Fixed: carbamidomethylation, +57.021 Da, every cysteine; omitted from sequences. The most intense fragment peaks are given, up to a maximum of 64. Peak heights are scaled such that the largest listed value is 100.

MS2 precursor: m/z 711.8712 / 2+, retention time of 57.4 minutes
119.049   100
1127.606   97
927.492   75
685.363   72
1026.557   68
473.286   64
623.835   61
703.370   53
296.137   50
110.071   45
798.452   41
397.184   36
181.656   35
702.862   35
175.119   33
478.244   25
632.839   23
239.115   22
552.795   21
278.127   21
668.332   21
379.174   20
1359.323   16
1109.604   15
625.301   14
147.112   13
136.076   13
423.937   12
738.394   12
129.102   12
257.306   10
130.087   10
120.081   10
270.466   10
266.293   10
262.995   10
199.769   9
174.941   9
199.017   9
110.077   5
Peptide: SAHTVELPDGAAVR, 99%
Modifications: none
Calculated monoisotopic mass: 1421.7263 Da
Cleavages seen: 8 of 13
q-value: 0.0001
Source protein: Probable reductase (Rv1869c, P95146)
Protein positions: 89-102
Measured neutral mass: 1421.728 Da
Residues the ladder does not order: S1-A2, P8-D9, G10-V13
Fragment matches: 175.119 -> y1, 473.286 -> y5, 685.363 -> y7, 798.452 -> y8, 927.492 -> y9, 1026.557 -> y10, 1127.606 -> y11, 632.839 -> y12(2+), 296.137 -> b3, 397.184 -> b4, 625.301 -> b6, 668.332 -> y7-17, 1109.604 -> y11-18, 623.835 -> y12-18(2+), 278.127 -> b3-18, 379.174 -> b4-18, 478.244 -> b5-18, 702.862 -> precursor-18(2+), 703.370 -> precursor-17(2+), 239.115 -> internal HT, 110.071 -> immonium H

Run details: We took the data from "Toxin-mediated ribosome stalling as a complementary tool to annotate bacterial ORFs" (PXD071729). The material is from Mycobacterium tuberculosis H37Rv. The protease used was trypsin. Spectra from Orbitrap Eclipse.